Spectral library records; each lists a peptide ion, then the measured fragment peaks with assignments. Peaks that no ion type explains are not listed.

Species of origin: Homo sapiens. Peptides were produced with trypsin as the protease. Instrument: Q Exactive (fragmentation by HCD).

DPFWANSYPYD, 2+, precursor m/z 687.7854
120.081|499 imm F
136.075|1000 imm Y
159.091|217 imm W
185.092|68 a(2)
213.086|108 b(2)
217.134|143 int(PF-CO)
233.128|672 int(YP-CO)
245.128|193 int(PF)
261.123|296 int(YP)
297.107|307 y(2)
342.145|60 b(3)-H2O
360.155|255 b(3)
394.160|422 y(3)
502.244|97 int(PFWA)
518.237|63 a(4)
546.234|175 b(4)
617.268|172 b(5)
731.306|80 b(6)
800.334|92 b(7)-H2O
801.323|71 b(7)-NH3
818.346|218 b(7)
Probability correct: 99%

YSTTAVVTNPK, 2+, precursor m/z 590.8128
84.081|170 imm K-NH3
129.102|268 y(1)-H2O
130.086|171 y(1)-NH3
136.075|1000 imm Y
147.112|202 y(1)
173.092|74 int(TA)
216.097|347 int(TN)
223.107|274 a(2)
233.091|121 b(2)-H2O
244.164|297 y(2)
251.101|91 b(2)
334.137|88 b(3)-H2O
358.210|82 y(3)
459.253|243 y(4)
558.321|250 y(5)
657.392|261 y(6)
728.428|235 y(7)
829.470|141 y(8)
930.517|136 y(9)
1017.546|81 y(10)
Probability correct: 99%

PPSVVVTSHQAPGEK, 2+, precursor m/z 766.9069
110.071|89 imm H
185.091|108 int(PS)
195.112|90 b(2)
282.144|129 b(3)
284.123|156 int(PGE)
284.159|143 int(PSV)
333.176|108 y(3)
353.216|116 a(4)
381.212|182 b(4)
383.228|117 int(PSVV)
430.229|1000 y(4)
480.282|216 b(5)
501.265|202 y(5)
516.776|208 b(10)++
552.298|133 b(11)++
579.347|124 b(6)
718.376|204 y(14)++
954.466|217 y(9)
1032.529|119 b(10)
1053.532|253 y(10)
1103.590|205 b(11)
1152.590|138 y(11)
1338.676|110 y(13)
Probability correct: 99%